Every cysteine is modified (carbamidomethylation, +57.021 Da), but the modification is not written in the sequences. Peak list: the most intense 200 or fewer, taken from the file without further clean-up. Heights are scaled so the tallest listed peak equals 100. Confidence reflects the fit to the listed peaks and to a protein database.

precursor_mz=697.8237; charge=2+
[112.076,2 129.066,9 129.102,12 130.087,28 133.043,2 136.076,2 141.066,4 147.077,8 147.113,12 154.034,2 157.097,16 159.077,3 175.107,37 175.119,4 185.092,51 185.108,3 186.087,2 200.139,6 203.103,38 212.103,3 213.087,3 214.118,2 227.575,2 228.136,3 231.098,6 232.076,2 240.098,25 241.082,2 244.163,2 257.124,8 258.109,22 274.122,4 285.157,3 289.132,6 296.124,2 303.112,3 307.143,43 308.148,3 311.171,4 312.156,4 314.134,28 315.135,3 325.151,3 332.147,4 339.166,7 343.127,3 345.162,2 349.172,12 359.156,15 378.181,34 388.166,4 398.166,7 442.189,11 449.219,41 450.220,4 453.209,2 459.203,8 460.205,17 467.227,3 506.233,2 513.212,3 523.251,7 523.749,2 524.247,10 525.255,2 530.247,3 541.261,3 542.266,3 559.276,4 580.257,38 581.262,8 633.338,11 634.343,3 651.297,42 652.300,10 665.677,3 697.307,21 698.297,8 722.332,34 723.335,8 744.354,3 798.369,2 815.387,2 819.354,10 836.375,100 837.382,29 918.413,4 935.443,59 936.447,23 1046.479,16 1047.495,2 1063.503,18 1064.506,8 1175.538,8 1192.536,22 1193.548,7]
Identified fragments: 129.10 (y1-H2O), 130.09 (y1-NH3), 133.04 (imm C(cam)), 147.11 (y1), 175.11 (a2), 185.09 (b2-H2O), 186.09 (internal NA), 200.14 (internal QV-CO), 203.10 (b2), 213.09 (internal TE-H2O), 214.12 (internal VN), 228.14 (internal QV), 231.10 (internal TE), 232.08 (internal AC), 240.10 (internal EQ-H2O), 257.12 (internal NAA), 258.11 (internal EQ), 274.12 (internal AAM), 285.16 (internal VNA), 289.13 (y2-H2O), 303.11 (internal AAC), 307.14 (y2), 308.15 (y2 13C), 314.13 (b3-H2O), 315.14 (b3-H2O 13C), 332.15 (b3), 345.16 (internal AAMA), 359.16 (internal TEQ), 378.18 (y3), 388.17 (internal NAAM), 442.19 (b4-H2O), 449.22 (y4), 450.22 (y4 13C), 460.21 (b4), 541.26 (b5-H2O), 559.28 (b5), 580.26 (y5), 581.26 (y5 13C), 651.30 (y6), 652.30 (y6 13C), 722.33 (y7), 723.34 (y7 13C), 744.35 (b7), 798.37 (b8-NH3), 815.39 (b8), 819.35 (y8-NH3), 836.38 (y8), 837.38 (y8 13C), 918.41 (y9-NH3), 935.44 (y9), 936.45 (y9 13C), 1046.48 (y10-NH3), 1063.50 (y10), 1064.51 (y10 13C), 1192.54 (y11), 1193.55 (y11 13C)
Possible identities:
1. TTEQVNAAMAACK | secure, 99%
PTMs: only the fixed ones
Error: -0.1 ppm
Bonds covered: 11 of 12
Precursor neutral mass: 1393.633 Da
Order not fixed by the main ion series: none

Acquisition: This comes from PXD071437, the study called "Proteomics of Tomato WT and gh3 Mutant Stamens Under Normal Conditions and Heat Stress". Sample species: Solanum lycopersicum. Conditions of this sample: strain: Micro-Tom; material: stamens from 10 mm floral buds. The peptides result from digestion with trypsin. Note that the instrument was Q Exactive.